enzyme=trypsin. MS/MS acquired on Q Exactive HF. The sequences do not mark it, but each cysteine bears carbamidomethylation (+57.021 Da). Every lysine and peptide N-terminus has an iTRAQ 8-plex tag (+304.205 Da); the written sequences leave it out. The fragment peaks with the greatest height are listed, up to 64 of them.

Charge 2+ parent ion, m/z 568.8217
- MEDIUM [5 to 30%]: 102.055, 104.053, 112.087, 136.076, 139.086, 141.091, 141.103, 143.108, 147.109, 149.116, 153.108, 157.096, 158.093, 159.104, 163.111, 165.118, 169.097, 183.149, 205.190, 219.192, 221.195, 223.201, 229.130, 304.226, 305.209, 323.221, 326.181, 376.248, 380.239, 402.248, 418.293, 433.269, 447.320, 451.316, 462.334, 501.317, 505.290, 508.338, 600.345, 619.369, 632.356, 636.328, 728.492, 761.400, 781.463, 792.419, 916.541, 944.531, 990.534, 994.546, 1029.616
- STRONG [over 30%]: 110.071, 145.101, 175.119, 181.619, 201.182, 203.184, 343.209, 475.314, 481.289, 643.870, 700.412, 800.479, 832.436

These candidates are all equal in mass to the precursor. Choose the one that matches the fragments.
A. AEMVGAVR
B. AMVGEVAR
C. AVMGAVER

Choice A (AEMVGAVR). Matched b and y ions: 9 for A, 4 for B and 4 for C.

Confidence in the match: firm, 99%
Identified fragments:
| m/z | ion |
|---|---|
| 102.055 | imm(E) |
| 104.053 | imm(M) |
| 112.087 | imm(R-NH3) |
| 158.093 | y1-NH3 |
| 175.119 | y1 |
| 376.248 | b1 |
| 402.248 | y4 |
| 501.317 | y5 |
| 505.290 | b2 |
| 632.356 | y6 |
| 636.328 | b3 |
| 761.400 | y7 |
| 792.419 | b5 |
| 944.531 | b7-H2O |